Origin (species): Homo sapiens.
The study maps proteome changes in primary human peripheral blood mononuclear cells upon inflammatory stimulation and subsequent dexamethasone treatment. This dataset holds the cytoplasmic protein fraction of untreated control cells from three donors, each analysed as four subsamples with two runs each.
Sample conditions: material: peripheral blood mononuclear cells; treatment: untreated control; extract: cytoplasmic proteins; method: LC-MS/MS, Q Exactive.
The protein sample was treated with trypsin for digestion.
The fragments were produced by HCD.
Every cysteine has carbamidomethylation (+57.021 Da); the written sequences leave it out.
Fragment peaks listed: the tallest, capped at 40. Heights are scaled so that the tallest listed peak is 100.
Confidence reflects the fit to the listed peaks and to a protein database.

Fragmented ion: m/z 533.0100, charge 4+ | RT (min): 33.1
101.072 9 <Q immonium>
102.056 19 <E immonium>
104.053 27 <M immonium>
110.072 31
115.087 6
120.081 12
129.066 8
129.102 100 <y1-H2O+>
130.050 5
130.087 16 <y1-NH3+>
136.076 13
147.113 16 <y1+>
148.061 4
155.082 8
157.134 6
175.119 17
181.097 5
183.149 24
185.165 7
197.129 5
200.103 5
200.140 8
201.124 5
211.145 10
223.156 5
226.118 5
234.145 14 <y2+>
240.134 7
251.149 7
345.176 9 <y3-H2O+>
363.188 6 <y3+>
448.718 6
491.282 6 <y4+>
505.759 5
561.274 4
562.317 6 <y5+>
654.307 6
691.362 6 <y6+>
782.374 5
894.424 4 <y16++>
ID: MPLVERDGPQADEEAKESK (confidence 90%)
PTMs: none | Formula: C88H145N25O34S | Matched intensity: 51% | Bond coverage: 7 of 18 | Protein: AP-1 complex subunit gamma-like 2 (AP1G2, O75843) | Location: 585-603 | Species: Homo sapiens | Residues whose order the peaks leave open: M1-L3, V4-E13